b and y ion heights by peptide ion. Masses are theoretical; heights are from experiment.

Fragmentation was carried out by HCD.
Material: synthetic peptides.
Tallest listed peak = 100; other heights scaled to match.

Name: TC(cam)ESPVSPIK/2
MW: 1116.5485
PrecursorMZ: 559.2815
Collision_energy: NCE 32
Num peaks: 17
147.113 15 y1
260.197 5 y2
262.086 70 b2
320.705 5 y6++
357.250 63 y3
391.128 15 b3
444.282 41 y4
478.160 7 b4
508.758 12 y9++
543.350 5 y5
575.213 1 b5
640.403 75 y6
674.281 2 b6
727.435 76 y7
761.313 2 b7
856.477 100 y8
1016.508 9 y9

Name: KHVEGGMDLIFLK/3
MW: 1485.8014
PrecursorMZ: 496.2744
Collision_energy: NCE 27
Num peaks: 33
147.113 25 y1
247.640 5 b4++
260.197 24 y2
260.678 6 y4++
266.161 9 b2
304.661 9 b6++
317.220 8 y5++
365.230 13 b3
370.181 10 b7++
374.734 3 y6++
407.265 67 y3
427.695 60 b8++
440.254 5 y7++
484.237 18 b9++
494.272 9 b4
497.276 1 y9++
520.349 92 y4
540.779 10 b10++
551.294 6 b5
608.315 45 b6
614.313 7 b11++
633.433 49 y5
670.855 2 b12++
679.860 4 y12++
739.356 19 b7
748.460 100 y6
854.383 41 b8
879.501 8 y7
936.522 3 y8
967.467 25 b9
993.544 9 y9
1080.551 6 b10
1227.619 2 b11

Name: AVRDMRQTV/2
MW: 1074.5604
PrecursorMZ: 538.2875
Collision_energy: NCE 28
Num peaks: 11
118.086 7 y1
171.113 8 b2
219.134 16 y2
327.214 8 b3
365.195 30 b6++
429.224 14 b7++
442.241 88 b4
479.748 19 b8++
634.334 100 y5
729.382 7 b6
749.361 30 y6

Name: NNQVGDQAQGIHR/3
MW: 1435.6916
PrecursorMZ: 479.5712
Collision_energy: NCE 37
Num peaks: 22
156.593 4 y2++
175.119 52 y1
229.093 26 b2
241.645 3 y4++
305.675 3 y5++
312.178 45 y2
341.193 3 y6++
357.152 22 b3
405.222 5 y7++
425.262 13 y3
456.220 7 b4
462.736 5 y8++
482.283 100 y4
491.247 23 y9++
540.781 5 y10++
610.342 67 y5
628.269 6 b6
681.379 62 y6
809.438 18 y7
924.465 5 y8
981.486 35 y9
1080.554 3 y10

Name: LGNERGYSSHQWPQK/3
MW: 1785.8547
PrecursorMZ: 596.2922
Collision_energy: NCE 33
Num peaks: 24
147.113 31 y1
171.113 7 b2
275.171 6 y2
372.224 51 y3
412.214 11 y6++
499.246 3 y8++
551.257 23 b10++
558.303 21 y4
570.299 3 b5
615.286 100 b11++
687.339 5 y11++
708.326 38 b12++
756.853 22 b13++
790.384 6 b7
808.882 9 y13++
820.882 15 b14++
823.421 6 y6
837.393 52 y14++
877.416 7 b8
910.453 3 y7
964.448 28 b9
1101.507 18 b10
1229.566 9 b11
1415.645 3 b12

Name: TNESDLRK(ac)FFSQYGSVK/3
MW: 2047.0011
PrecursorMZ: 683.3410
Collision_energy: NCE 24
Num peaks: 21
147.113 3 y1
216.098 24 b2
345.140 9 b3
384.698 1 y7++
458.232 1 y8++
493.749 6 b8++
553.298 16 y5
567.283 6 b9++
640.817 2 b10++
681.357 5 y6
694.870 7 y11++
751.412 16 y12++
768.389 23 y7
808.925 22 y13++
816.385 1 b7
852.441 67 y14++
915.457 21 y8
916.963 100 y15++
973.984 17 y16++
1062.526 4 y9
1133.559 3 b9

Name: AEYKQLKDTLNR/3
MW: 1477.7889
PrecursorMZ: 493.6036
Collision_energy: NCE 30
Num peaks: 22
175.119 9 y1
201.087 32 b2
289.162 6 y2
364.150 2 b3
373.711 8 y6++
402.246 11 y3
430.253 4 y7++
431.245 1 b7++
488.759 7 b8++
492.245 3 b4
494.283 58 y8++
503.294 32 y4
539.282 2 b9++
558.330 28 y9++
618.321 62 y5
620.304 8 b5
639.862 100 y10++
704.383 18 y11++
733.388 6 b6
746.416 14 y6
859.500 11 y7
987.558 9 y8

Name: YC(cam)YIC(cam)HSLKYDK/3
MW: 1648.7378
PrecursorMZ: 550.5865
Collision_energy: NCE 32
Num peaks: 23
147.113 25 y1
262.140 27 y2
277.153 10 y4++
324.101 65 b2
377.211 2 y6++
425.203 30 y3
445.740 11 y7++
449.173 1 b6++
487.165 7 b3
492.689 1 b7++
525.755 49 y8++
553.298 16 y4
582.298 39 y9++
613.278 3 b9++
663.829 100 y10++
666.382 12 y5
743.844 81 y11++
752.323 3 b11++
753.414 32 y6
890.473 28 y7
1050.504 35 y8
1163.588 9 y9
1225.549 2 b9

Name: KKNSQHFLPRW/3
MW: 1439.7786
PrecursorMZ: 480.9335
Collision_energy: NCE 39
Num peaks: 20
129.102 92 b2++
205.097 5 y1
229.629 1 y3++
257.197 5 b2
361.198 8 y2
362.198 14 b6++
428.235 24 y6++
435.733 4 b7++
458.251 93 y3
492.264 2 y7++
535.780 5 y8++
571.335 74 y4
592.802 10 y9++
656.849 15 y10++
718.404 100 y5
723.390 4 b6
855.462 40 y6
983.521 6 y7
1070.553 9 y8
1184.596 7 y9

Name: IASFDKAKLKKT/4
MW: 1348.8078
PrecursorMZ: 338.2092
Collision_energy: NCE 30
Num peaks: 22
120.066 22 y1
185.128 11 b2
245.173 3 y4++
248.160 61 y2
272.160 2 b3
309.221 2 y5++
311.203 2 y8+++
344.739 7 y6++
360.225 16 y9+++
376.255 28 y3
389.236 31 y10+++
408.787 50 y7++
412.915 11 y11+++
466.300 75 y8++
539.835 87 y9++
583.351 100 y10++
617.434 18 y5
662.351 2 b6
688.472 35 y6
816.567 12 y7
861.483 3 b8
931.594 14 y8

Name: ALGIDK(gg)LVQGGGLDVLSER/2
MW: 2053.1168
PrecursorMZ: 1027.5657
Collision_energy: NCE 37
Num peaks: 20
175.119 30 y1
185.128 15 b2
242.150 29 b3
304.162 8 y2
355.234 5 b4
391.194 16 y3
470.261 6 b5
504.278 16 y4
603.346 76 y5
712.399 12 b6
718.373 6 y6
825.483 8 b7
888.479 11 y8
945.500 25 y9
1002.521 100 y10
1130.580 70 y11
1229.648 90 y12
1342.733 39 y13
1584.870 6 y14
1699.897 10 y15